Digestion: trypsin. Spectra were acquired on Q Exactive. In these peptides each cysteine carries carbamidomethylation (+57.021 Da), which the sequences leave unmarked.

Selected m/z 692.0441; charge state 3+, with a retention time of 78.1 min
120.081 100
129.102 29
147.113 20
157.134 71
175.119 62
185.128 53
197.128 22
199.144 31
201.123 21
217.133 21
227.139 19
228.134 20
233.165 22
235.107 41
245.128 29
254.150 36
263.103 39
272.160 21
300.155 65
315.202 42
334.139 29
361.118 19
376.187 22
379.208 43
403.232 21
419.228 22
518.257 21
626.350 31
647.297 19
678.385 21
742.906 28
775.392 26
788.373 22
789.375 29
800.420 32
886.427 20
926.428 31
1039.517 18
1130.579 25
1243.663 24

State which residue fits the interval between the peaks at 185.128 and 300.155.
The spacing of 115.027 matches aspartate (D), whose residue mass is 115.027.

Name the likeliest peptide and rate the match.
{"IADFIASILNIQKEDQQK": "99%"}

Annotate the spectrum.
F immonium = 120.081 | y1-H2O = 129.102 | y1 = 147.113 | a2 = 157.134 | b2 = 185.128 | a3 = 272.160 | b3 = 300.155 | internal ADF = 334.139 | internal DFI = 376.187 | y3 = 403.232 | internal FIAS = 419.228 | y4 = 518.257 | y5 = 647.297 | y6 = 775.392 | y7-NH3 = 886.427 | y9 = 1130.579 | y10 = 1243.663